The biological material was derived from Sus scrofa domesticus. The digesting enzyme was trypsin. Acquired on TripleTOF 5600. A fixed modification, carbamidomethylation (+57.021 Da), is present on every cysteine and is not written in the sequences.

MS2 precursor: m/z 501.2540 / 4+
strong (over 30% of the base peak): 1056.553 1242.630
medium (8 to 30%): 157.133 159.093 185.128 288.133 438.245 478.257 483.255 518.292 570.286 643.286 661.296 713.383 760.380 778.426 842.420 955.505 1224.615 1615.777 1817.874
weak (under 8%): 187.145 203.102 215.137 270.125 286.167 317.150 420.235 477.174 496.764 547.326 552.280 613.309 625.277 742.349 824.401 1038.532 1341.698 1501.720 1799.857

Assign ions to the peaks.
y(4) at 438.245, y(6) +M[Oxidation]K at 713.383, y(7) +E at 842.420, y(8) +I at 955.505, y(8)²⁺ at 478.257, y(9) +T at 1056.553, y(10) +W at 1242.630, y(11) +V at 1341.698, y(12) +C at 1501.720, y(13) +N at 1615.777, y(15) +TT at 1817.874, b(2) +AL at 185.128, b(6) at 661.296, y(4)-H2O at 420.235, y(7)-CH4SO at 778.426, y(7)-H2O at 824.401, y(9)-H2O at 1038.532, y(10)-H2O at 1224.615, y(10)-NH3²⁺ at 613.309, y(15)-H2O at 1799.857, b(5)-H2O at 483.255, b(6)-H2O at 643.286, b(7)-H2O at 742.349, a(2) at 157.133, int(TT) at 203.102, int(WT-H2O) at 270.125, int(WT) at 288.133, int(TTNC) at 477.174, W immonium at 159.093

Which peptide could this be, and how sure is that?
{"ALTTNCVWTIEM[Oxidation]KPGHK": "99%"}

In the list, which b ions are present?
b2 and b6.